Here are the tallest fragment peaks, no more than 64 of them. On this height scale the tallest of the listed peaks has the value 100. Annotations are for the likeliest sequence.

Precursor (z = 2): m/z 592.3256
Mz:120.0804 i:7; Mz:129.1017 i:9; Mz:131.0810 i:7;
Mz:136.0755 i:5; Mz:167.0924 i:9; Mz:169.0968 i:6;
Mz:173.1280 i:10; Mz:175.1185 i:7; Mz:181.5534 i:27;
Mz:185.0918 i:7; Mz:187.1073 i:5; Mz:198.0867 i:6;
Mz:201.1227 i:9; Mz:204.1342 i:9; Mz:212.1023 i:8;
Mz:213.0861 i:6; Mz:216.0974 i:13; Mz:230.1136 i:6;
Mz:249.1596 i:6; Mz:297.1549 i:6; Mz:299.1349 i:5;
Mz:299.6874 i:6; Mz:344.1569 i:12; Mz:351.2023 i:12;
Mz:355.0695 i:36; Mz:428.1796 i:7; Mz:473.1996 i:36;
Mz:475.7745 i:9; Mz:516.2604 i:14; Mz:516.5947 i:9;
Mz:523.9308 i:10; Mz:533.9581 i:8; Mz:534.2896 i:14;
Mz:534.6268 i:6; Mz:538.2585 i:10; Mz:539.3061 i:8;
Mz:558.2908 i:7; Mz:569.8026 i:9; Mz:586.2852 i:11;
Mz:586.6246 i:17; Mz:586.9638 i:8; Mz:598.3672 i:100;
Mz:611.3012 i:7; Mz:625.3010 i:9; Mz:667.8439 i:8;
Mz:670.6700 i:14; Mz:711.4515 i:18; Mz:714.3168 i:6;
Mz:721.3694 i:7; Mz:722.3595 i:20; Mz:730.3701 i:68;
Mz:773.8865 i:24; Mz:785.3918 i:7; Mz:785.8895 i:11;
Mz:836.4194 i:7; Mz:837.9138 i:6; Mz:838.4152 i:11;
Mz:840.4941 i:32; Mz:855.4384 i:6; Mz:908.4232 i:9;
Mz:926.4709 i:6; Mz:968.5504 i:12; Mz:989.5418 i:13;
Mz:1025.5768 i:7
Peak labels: {"131.08": "a1", "175.12": "y1", "198.09": "b2-H2O", "216.10": "b2", "299.69": "y5++", "344.16": "b3", "473.20": "b4", "475.77": "y8-H2O++", "558.29": "a5", "586.29": "b5", "598.37": "y5", "711.45": "y6", "840.49": "y7", "968.55": "y8", "1025.58": "y9"}
Interpretation: (+57.02)-TGQEIPVNLR [0.90]
Modifications: carbamidomethylation on the N-terminus | Elemental formula: C50H86N16O17 | Error: +0.8 ppm | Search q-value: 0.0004 | Measured neutral mass: 1182.637 Da | Order not fixed by the main ion series: P6-L9

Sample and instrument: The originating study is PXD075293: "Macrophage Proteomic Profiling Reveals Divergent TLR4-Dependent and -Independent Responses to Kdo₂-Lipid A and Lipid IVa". Species sampled: Mus musculus. Recorded for this sample: strain: immortalized bone-marrow-derived macrophages (iBMDM); material: cells; genotype: wild type; treatment: Pam3CSK4 priming then transfected Kdo2-lipid A (double stimulation); time: 6 h priming then 24 h transfection. For digestion, trypsin was used. Instrument used: LTQ Orbitrap Elite. Fragmentation used: HCD.